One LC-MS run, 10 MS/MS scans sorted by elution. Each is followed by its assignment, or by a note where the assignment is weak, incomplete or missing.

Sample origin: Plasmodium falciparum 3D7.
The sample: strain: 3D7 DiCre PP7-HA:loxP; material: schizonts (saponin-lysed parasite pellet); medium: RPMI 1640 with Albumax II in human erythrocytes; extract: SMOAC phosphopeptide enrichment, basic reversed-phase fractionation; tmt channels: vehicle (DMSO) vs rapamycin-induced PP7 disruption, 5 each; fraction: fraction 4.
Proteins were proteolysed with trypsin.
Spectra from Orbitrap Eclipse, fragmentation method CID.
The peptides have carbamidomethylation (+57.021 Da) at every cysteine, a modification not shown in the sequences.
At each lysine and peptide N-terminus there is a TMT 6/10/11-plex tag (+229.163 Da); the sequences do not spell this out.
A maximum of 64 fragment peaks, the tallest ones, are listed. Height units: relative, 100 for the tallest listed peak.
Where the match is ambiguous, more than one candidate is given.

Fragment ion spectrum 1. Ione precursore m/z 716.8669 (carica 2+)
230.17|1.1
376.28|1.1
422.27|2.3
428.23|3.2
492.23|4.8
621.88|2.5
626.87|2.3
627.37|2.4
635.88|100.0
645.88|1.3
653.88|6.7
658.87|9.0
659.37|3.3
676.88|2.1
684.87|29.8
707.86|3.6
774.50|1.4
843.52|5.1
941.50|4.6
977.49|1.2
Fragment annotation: tag ion 230.17; y1 376.28; y5-H3PO4^2 422.27; b2-CH4SO 428.23; b2 492.23; p-CH4SO^2 684.87; p-H2O^2 707.86; y4 774.50; y5-H3PO4 843.52; y5 941.50
Sequence: M[Oxidation]DS[Phospho]IREK
Est. probability: 90%
Precursor error: -0.4 ppm; Residues whose order the peaks leave open: M1-D2, I4-E6

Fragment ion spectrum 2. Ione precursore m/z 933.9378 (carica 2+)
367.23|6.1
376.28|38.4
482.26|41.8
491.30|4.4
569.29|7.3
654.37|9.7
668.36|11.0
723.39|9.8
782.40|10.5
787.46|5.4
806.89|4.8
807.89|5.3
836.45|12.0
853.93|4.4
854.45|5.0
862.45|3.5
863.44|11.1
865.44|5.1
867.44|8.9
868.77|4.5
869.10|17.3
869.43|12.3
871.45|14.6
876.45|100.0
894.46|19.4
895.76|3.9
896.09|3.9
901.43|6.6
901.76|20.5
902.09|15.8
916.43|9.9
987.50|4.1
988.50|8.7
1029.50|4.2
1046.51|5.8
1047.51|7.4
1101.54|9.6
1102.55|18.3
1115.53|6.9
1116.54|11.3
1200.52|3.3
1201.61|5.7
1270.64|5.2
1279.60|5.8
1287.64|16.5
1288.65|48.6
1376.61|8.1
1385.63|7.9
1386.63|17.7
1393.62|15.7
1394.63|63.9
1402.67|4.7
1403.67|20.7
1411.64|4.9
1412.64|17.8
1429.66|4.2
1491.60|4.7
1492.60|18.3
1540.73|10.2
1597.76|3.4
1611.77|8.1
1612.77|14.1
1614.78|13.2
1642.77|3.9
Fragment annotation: b1 367.23; y1 376.28; b2 482.26; y2 491.30; b3 569.29; y3 654.37; b4 668.36; y4-H3PO4 723.39; b5 782.40; b6-H2O 865.44; y6-H3PO4 987.50; b7 1046.51; b7 isotope 1047.51; y7-H3PO4 1101.54; b8-H3PO4 1115.53; y9-H3PO4 1287.64; b10-H3PO4 1393.62; y10-H3PO4 1402.67; b10 1491.60
Sequence: HDSVNTYS[Phospho]YDK
Est. probability: 99%
Precursor error: +0.4 ppm; Residues whose order the peaks leave open: T6-Y7

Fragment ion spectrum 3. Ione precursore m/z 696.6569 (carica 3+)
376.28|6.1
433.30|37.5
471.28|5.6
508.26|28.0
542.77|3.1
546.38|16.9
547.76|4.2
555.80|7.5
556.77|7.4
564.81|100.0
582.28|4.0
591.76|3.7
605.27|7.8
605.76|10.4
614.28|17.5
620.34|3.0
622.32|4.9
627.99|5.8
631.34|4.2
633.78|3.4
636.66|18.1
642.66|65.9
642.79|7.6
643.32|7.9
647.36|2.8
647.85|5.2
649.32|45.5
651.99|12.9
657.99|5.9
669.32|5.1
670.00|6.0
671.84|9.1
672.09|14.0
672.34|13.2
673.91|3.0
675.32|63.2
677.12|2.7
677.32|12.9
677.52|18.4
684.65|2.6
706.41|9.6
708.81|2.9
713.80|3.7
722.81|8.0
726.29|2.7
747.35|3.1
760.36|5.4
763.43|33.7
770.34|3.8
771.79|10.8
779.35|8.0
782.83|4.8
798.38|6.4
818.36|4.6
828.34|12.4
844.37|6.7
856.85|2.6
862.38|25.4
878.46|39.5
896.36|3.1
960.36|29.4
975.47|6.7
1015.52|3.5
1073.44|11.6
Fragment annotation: y1 376.28; y2 433.30; b3-H3PO4 471.28; y7^2 508.26; y3 546.38; y8-H2O^2 555.80; b8-H3PO4^2 556.77; y8^2 564.81; b8^2 605.76; b9-H3PO4^2 614.28; y9^2 622.32; b10-H3PO4^2 642.79; p-CH4SO^3 675.32; y4 706.41; b11-H3PO4^2 722.81; b5-H3PO4 747.35; y11^2 760.36; y5 763.43; b11^2 771.79; b12-H3PO4^2 779.35; b12^2 828.34; b13^2 856.85; b6-H3PO4 862.38; y6 878.46; b6-CH4SO 896.36; b6 960.36; b7-H3PO4 975.47; y7 1015.52; b7 1073.44
Sequence: ATS[Phospho]M[Oxidation]EDIHDGCIGK
Est. probability: 80%
Other possibilities: AT[Phospho]SM[Oxidation]EDIHDGCIGK [15%]
Positional isomers that this scan does not fully resolve.

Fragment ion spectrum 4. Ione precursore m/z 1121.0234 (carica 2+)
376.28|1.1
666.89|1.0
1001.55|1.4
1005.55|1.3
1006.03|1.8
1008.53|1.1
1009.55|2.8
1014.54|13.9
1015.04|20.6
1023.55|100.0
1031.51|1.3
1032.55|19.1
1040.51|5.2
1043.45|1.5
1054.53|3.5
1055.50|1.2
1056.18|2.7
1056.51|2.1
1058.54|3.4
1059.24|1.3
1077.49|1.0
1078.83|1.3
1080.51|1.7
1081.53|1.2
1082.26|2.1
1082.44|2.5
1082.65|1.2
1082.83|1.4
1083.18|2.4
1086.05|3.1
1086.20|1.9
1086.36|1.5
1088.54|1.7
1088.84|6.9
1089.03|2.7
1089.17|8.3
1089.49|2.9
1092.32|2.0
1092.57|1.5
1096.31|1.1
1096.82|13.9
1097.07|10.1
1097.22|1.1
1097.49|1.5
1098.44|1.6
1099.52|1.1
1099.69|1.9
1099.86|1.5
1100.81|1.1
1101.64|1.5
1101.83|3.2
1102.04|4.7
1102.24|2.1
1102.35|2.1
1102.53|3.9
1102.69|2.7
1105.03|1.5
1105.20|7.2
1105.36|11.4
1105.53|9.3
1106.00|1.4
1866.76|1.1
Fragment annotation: y1 376.28
Sequence: ENS[Phospho]INS[Phospho]STLMNREK
Est. probability: 15%
Other possibilities: ENS[Phospho]INSS[Phospho]TLMNREK [15%]; ENSINS[Phospho]S[Phospho]TLMNREK [10%]; ENS[Phospho]INSST[Phospho]LMNREK [5%]
Positional isomers that this scan does not fully resolve.

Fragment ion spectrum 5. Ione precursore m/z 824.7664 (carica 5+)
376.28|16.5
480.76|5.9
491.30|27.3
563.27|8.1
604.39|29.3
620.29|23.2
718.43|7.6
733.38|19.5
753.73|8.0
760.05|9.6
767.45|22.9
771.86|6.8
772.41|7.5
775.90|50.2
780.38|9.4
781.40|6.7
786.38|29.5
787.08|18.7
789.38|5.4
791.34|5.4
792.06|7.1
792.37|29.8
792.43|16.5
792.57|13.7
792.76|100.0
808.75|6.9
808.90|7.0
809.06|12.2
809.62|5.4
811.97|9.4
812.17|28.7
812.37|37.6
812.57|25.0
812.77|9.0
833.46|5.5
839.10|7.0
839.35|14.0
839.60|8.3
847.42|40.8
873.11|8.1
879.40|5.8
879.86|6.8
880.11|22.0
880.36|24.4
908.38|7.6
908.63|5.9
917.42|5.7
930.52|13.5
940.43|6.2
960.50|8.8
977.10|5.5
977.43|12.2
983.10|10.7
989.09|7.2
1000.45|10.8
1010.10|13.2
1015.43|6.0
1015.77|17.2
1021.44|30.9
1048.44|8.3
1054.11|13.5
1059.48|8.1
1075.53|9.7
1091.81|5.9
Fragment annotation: y1 376.28; y2 491.30; b3 563.27; y3 604.39; b4 620.29; b5 733.38; y4 767.45; y16^3 791.34; p-CH4SO^5 811.97; p-CH4SO^5 isotope 812.17; p-CH4SO^5 2nd isotope 812.37; p-CH4SO^5 3rd isotope 812.57; b6 847.42; y5 930.52; b7 960.50; y22^3 1015.77; y23^3 1054.11; b8 1075.53; y24^3 1091.81
Sequence: DSMGLNIDESNTELHEEEHM[Oxidation]NSS[Phospho]HQYYIDK
Est. probability: 30%
Other possibilities: DSMGLNIDESNTELHEEEHM[Oxidation]NS[Phospho]SHQYYIDK [25%]; DSMGLNIDES[Phospho]NTELHEEEHM[Oxidation]NSSHQYYIDK [25%]; DSMGLNIDESNT[Phospho]ELHEEEHM[Oxidation]NSSHQYYIDK [5%]
Positional isomers that this scan does not fully resolve.

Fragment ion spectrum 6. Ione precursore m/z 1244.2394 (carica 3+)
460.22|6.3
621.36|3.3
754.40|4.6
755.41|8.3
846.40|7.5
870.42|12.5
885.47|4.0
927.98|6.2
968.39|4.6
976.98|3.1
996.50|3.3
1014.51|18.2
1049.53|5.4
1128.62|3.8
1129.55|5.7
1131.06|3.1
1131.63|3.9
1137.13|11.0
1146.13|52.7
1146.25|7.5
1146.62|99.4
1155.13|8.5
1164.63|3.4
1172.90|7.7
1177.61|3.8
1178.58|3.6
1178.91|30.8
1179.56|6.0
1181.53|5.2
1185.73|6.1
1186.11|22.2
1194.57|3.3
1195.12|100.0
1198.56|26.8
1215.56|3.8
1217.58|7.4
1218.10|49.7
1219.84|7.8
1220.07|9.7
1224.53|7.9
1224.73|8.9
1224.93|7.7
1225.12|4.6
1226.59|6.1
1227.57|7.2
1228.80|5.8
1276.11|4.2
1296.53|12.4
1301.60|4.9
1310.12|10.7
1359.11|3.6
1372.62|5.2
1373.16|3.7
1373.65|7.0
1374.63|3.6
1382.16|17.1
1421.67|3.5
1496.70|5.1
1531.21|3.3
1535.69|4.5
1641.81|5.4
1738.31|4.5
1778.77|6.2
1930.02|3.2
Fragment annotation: y3 621.36; b6-H3PO4 870.42; y5 885.47; b13-H3PO4^2 927.98; b6 968.39; b13^2 976.98; y6-H2O 996.50; y6 1014.51; b15-H3PO4^2 1049.53; b16-H3PO4^2 1131.06; b9-H3PO4 1198.56; y16^2 1218.10; b9 1296.53; b18^2 1301.60; b19-H3PO4^2 1310.12; b19^2 1359.11; y9 1372.62; y19-H2O^2 1373.16; y19-NH3^2 1373.65; b20-H3PO4^2 1374.63; y19^2 1382.16; y21^2 1496.70; y22-H3PO4^2 1531.21; y10 1535.69; y12 1778.77
Sequence: NVES[Phospho]NDNVDGKLENEYNEDETYMNK
Est. probability: 90%
Precursor error: +0.1 ppm; Residues whose order the peaks leave open: N1-S4, N5-D6, N7-D9, G10-E13, N14-E15, N17-E18, T21-Y22, M23-K25

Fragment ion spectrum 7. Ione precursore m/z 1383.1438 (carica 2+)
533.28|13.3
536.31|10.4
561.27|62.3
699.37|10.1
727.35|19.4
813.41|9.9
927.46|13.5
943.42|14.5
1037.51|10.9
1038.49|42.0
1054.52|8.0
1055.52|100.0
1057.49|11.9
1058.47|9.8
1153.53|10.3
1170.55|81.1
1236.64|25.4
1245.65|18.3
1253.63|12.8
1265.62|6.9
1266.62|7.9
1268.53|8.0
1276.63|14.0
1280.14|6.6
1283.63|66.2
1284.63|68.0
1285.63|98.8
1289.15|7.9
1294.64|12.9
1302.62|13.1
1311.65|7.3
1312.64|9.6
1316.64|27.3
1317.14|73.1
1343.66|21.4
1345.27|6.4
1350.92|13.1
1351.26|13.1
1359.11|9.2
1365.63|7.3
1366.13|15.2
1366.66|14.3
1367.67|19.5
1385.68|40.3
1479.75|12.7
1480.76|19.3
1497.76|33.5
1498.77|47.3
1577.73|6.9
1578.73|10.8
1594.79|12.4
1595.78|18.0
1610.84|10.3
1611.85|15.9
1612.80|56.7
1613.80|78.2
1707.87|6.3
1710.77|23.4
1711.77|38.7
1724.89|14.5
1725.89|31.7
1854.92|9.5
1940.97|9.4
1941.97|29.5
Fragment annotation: a3 533.28; y2 536.31; b3 561.27; y3 699.37; b5-H3PO4 727.35; y4 813.41; y5 927.46; b7-H3PO4 943.42; y6-NH3 1038.49; y6 1055.52; y7 1170.55; y8-H2O 1265.62; y8-H2O isotope 1266.62; b9 1268.53; y8 1283.63; y8 isotope 1284.63; y8 2nd isotope 1285.63; y9-H2O 1366.66; y9-H2O isotope 1367.67; y10-H2O 1479.75; y10-H2O isotope 1480.76; y10 1497.76; y10 isotope 1498.77; b12-H2O 1577.73; b12-H2O isotope 1578.73; y11 1610.84; y11 isotope 1611.85; b13-H3PO4 1612.80; b13-H3PO4 isotope 1613.80; y12-NH3 1707.87; b13 1710.77; b13 isotope 1711.77; y12 1724.89; y14 1940.97
Sequence: DSEPS[Phospho]SENLLTLDQNNYCK
Est. probability: 90%
Other possibilities: DSEPSS[Phospho]ENLLTLDQNNYCK [10%]
Positional isomers that this scan does not fully resolve.
Precursor error: +2.2 ppm; Residues whose order the peaks leave open: D1-E3, P4-S5, S6-E7, L10-T11, C18-K19

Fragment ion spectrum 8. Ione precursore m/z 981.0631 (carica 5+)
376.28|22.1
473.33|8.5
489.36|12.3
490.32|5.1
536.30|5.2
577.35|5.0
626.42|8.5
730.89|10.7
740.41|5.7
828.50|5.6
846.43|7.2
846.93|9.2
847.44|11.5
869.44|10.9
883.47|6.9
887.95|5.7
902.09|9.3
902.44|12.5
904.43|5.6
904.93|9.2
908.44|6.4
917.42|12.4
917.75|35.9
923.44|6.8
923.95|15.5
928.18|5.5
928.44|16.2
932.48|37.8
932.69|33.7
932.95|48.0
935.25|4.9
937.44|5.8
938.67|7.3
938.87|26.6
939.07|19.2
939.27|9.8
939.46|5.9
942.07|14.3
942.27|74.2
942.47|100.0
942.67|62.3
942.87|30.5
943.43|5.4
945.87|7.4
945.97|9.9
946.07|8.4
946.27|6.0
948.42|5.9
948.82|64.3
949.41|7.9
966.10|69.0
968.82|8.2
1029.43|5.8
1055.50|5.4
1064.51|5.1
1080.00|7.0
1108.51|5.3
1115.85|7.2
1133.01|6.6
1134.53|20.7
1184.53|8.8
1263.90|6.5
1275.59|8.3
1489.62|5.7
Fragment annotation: y1 376.28; y2 489.36; y3 626.42; y10^2 730.89; b6 828.50; b12^2 846.43; b12^2 isotope 846.93; b12^2 2nd isotope 847.44; b13-H3PO4^2 887.95; b13-NH3^2 928.44; b19^3 939.46
Sequence: GTVIIDRYHEYDT[Phospho]DEKNDLS[Phospho]DEVDNTNDINYHIK
Est. probability: 35%
Other possibilities: GTVIIDRYHEYDT[Phospho]DEKNDLSDEVDNTNDINY[Phospho]HIK [10%]; GTVIIDRYHEYDTDEKNDLS[Phospho]DEVDNTNDINY[Phospho]HIK [5%]
Positional isomers that this scan does not fully resolve.

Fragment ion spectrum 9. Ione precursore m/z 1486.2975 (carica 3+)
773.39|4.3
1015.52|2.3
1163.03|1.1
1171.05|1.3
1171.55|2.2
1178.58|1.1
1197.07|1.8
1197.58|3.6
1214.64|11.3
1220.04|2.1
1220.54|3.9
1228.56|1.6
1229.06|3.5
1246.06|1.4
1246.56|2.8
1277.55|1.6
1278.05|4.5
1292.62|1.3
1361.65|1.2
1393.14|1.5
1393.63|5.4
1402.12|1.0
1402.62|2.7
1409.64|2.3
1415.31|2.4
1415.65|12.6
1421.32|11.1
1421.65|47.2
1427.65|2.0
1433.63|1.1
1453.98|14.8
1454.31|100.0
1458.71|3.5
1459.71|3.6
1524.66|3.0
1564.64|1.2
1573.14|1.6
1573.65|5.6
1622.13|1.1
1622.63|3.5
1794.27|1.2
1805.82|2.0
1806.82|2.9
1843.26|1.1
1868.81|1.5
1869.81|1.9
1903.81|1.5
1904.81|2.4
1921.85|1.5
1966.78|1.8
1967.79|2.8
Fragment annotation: b5 773.39; b7 1015.52; b16-H3PO4^2 1171.05; b16-H3PO4^2 isotope 1171.55; b8 1178.58; y16-H3PO4^2 1197.07; y16-H3PO4^2 isotope 1197.58; y8 1214.64; b16^2 1220.04; b16^2 isotope 1220.54; b17-H3PO4^2 1228.56; b17-H3PO4^2 isotope 1229.06; y16^2 1246.06; y16^2 isotope 1246.56; b17^2 1277.55; b17^2 isotope 1278.05; b9 1292.62; b10-H3PO4 1361.65; y19-H3PO4^2 1393.14; y19-NH3^2 1433.63; y10 1458.71; y10 isotope 1459.71; b22-H3PO4^2 1573.14; b22-H3PO4^2 isotope 1573.65; b22^2 1622.13; b22^2 isotope 1622.63; y13-H3PO4 1805.82; y13-H3PO4 isotope 1806.82; b14-H3PO4 1868.81; b14-H3PO4 isotope 1869.81; y13 1903.81; y13 isotope 1904.81; b14 1966.78; b14 isotope 1967.79
Sequence: LGEEDLEYNS[Phospho]DNYDKDDYS[Phospho]DEDGNYLYNNK
Est. probability: 90%
Precursor error: -0.2 ppm; Residues whose order the peaks leave open: L1-D5, L6-E7, S10-D14, K15-D16, Y18-D20, E21-D22, G23-K30

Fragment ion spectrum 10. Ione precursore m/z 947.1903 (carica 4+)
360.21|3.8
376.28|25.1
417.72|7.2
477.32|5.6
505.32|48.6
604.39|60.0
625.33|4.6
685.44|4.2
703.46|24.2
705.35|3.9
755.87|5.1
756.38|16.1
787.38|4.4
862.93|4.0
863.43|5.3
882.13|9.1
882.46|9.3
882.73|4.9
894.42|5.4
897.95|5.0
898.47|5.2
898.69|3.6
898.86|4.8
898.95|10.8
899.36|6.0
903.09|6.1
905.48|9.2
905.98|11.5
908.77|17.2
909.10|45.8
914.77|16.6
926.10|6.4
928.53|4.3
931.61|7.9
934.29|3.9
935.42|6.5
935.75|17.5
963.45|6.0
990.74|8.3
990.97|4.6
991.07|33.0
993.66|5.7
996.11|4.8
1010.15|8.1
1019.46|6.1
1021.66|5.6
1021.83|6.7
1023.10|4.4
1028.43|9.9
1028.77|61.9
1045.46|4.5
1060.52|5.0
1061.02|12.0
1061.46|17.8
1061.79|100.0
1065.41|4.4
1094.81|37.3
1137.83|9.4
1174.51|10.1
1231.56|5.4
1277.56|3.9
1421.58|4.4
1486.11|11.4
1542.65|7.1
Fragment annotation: y1 376.28; y2 505.32; y3 604.39; y4-H2O 685.44; y4 703.46; b5 787.38; b7-NH3 1028.43; b7 1045.46; b14^2 1060.52; b14^2 isotope 1061.02; b8 1174.51
Sequence: DNDNVEEEPACFLKDT[Phospho]T[Phospho]DEELVVEK
Est. probability: 90%
Precursor error: +0.9 ppm; Residues whose order the peaks leave open: D1-V5, P9-K14, D15-L21